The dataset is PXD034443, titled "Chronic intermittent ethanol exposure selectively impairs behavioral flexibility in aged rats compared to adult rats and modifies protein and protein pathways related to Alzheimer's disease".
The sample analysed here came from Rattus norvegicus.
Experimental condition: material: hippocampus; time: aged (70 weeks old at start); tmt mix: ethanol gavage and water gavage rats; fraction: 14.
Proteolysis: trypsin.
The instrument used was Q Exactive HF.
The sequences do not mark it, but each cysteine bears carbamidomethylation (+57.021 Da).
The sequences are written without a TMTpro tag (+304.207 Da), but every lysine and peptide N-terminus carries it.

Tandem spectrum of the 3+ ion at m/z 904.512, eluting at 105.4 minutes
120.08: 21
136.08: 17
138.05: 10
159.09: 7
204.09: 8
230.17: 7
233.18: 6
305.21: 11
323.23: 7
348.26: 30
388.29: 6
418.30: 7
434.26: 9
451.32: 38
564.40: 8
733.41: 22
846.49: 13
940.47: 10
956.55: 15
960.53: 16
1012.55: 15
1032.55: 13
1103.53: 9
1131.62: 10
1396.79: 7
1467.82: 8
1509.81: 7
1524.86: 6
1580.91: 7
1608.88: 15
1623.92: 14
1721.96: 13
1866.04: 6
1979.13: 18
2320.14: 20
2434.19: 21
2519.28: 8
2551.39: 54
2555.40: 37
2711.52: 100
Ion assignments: none made
First choice: unassigned
Observed mass: 2710.514 Da